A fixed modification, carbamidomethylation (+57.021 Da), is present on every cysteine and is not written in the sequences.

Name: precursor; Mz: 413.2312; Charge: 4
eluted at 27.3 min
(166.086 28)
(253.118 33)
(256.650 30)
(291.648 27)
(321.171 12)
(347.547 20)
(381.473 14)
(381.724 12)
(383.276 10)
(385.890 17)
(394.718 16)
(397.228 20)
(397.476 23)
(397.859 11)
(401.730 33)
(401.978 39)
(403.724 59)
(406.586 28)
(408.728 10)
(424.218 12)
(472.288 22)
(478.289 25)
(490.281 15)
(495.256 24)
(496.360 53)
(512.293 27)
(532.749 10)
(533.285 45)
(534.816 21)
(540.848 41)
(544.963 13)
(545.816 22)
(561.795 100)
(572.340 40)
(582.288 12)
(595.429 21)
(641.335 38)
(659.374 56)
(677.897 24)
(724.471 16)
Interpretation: GCTIKPKLGLSAKNY, near certain
PTMs: only the fixed ones
Formula: C73H124N20O21S
Calculated monoisotopic mass: 1648.8971 Da
Bond coverage: 7 of 14
Source protein: Ribulose bisphosphate carboxylase large chain (rbcL, P00877)
Position in protein: 171-185
Species: Chlamydomonas reinhardtii
Measured neutral mass: 1648.896 Da
Stretches of unproven order: G1-C2, T3-K5, P6-L10
Labelled peaks: y3 +KNY (424.218); y4 +A (495.256); y5 +S (582.288); y5^2+ (291.648); y10^2+ (545.816); y13^3+ +TIK (478.289); b10^2+ (534.816); b11^3+ +S (385.890); b13^2+ +AK (677.897); b14^3+ +N (490.281); p-H2O^4+ (408.728)

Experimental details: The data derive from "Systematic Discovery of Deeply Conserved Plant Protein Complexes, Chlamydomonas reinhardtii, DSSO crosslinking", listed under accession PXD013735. The sample comes from Chlamydomonas reinhardtii. The sample: run type: fraction series; strain: UTEX 90; material: whole-cell native extract; treatment: DSSO crosslinking (0.5 mM, 1 hour); extract: size exclusion chromatography fraction of native extract; fraction: SEC fraction 15. The protease used was chymotrypsin. For these measurements the instrument was Orbitrap Fusion Lumos and fragmentation was done by CID.